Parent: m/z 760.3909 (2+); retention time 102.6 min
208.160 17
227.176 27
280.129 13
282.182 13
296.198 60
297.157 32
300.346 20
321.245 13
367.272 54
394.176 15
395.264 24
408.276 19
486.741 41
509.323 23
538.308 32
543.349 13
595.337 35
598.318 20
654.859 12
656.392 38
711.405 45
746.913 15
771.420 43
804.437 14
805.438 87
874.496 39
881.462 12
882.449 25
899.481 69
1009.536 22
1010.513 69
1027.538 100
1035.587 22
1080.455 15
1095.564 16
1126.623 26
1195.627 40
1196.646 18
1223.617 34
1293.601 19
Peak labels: 321.25 is y3 | 408.28 is y4 | 509.32 is y5 | 656.39 is y6 | 771.42 is y7 | 899.48 is y8 | 1027.54 is y9 | 1293.60 is y11 | 227.18 is b2 | 394.18 is b3 | 881.46 is y8-H2O | 882.45 is y8-NH3 | 1009.54 is y9-H2O | 1010.51 is y9-NH3 | 1195.63 is y11-H3PO4 | 598.32 is y11-H3PO4²⁺ | 654.86 is y12-H3PO4²⁺ | 296.20 is b3-H3PO4 | 395.26 is b4-H3PO4 | 711.41 is precursor-H3PO4²⁺
Best hit: LLS[Phospho]VQQDFTSGLK[Label:2H(4)]
Conf.: very high, 99%
Mods: phosphorylation on S3 and a SILAC label on K13
Matched intensity: 56%
Stretches of unproven order: G11-K13

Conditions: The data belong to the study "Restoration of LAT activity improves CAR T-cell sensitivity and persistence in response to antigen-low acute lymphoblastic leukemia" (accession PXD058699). The biological source of the sample is Homo sapiens. Experimental condition: strain: Jurkat (CD22BBz CAR clone) co-incubated with NALM6; material: cells; time: 15 min co-incubation; extract: phosphopeptides (TiO2 and Fe-NTA enrichment); fraction: high pH fraction 11. Digestion enzyme: trypsin. Spectra from Q Exactive HF-X, fragmentation method HCD.